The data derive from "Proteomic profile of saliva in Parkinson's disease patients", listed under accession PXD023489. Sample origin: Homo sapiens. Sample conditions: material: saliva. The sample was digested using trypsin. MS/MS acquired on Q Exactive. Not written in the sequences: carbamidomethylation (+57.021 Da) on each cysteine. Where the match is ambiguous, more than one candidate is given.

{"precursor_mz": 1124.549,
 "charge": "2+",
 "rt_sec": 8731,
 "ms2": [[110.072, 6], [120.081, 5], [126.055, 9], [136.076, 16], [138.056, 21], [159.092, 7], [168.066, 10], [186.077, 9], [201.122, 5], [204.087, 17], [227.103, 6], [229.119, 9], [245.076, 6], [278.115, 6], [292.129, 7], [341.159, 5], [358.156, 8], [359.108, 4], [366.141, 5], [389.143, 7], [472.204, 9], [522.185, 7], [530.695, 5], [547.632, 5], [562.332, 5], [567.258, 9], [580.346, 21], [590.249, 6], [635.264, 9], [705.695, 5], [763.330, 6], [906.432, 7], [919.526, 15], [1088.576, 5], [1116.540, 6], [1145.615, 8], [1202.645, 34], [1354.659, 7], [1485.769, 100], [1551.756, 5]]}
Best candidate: LDENYQPWGPEPELPLHTL (prob. 0.99)
PTMs: none; Elemental formula: C104H150N24O32; Share of listed intensity explained: 69%; Bond coverage: 9 of 18; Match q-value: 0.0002; From protein: Lactoperoxidase (LPO, P22079); Protein positions: 478-496; Species: Homo sapiens; Peptide ends: one end was not made by the enzyme
Peak identities: 1485.769 -> y13, 1202.645 -> y11, 580.346 -> y5, 136.076 -> immonium Y, 919.526 -> y8, 229.119 -> b2, 567.258 -> int(PWGPE), 472.204 -> b4, 635.264 -> b5, 1145.615 -> y10, 358.156 -> b3, 292.129 -> int(YQ), 522.185 -> int(DENY), 159.092 -> immonium W, 110.072 -> immonium H, 278.115 -> int(NY), 763.330 -> b6, 245.076 -> int(DE), 227.103 -> int(PE), 201.122 -> a2, 562.332 -> y5-H2O, 341.159 -> int(PWG)